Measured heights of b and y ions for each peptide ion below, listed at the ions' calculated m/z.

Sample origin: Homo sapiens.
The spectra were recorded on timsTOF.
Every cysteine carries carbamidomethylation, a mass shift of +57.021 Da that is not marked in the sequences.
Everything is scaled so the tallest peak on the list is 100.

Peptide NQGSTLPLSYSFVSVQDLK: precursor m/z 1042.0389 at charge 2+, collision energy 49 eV
375.224 100 y3
387.162 81 b4
488.210 29 b5
503.282 62 y4
601.294 44 b6
689.383 19 y6
811.431 87 b8
935.520 90 y8
1482.784 79 y13

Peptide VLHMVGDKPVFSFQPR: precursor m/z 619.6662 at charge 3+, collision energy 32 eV
272.172 37 y2
350.219 64 b3
400.230 55 y3
440.737 6 y7++
440.739 63 b8++
481.259 26 b4
489.264 29 y8++
489.266 46 b9++
547.299 97 y4
553.311 35 y9++
580.328 34 b5
612.334 48 b11++
634.331 44 y5
639.336 38 y11++
688.870 81 y12++
752.376 25 b7
754.390 48 y13++
781.399 100 y6
822.919 55 y14++
880.468 36 y7
880.471 6 b8
977.520 39 y8
977.524 36 b9
1277.664 31 y11
1376.732 22 y12

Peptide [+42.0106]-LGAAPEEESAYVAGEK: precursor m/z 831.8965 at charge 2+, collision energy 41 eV
333.177 100 y3
404.214 63 y4
452.250 79 b5
503.282 66 y5
666.346 57 y6
737.383 9 y7
824.415 24 y8
839.378 36 b8
953.457 88 y9
1160.511 40 b11
1211.543 39 y11
1308.595 91 y12
1379.633 51 y13
1450.670 48 y14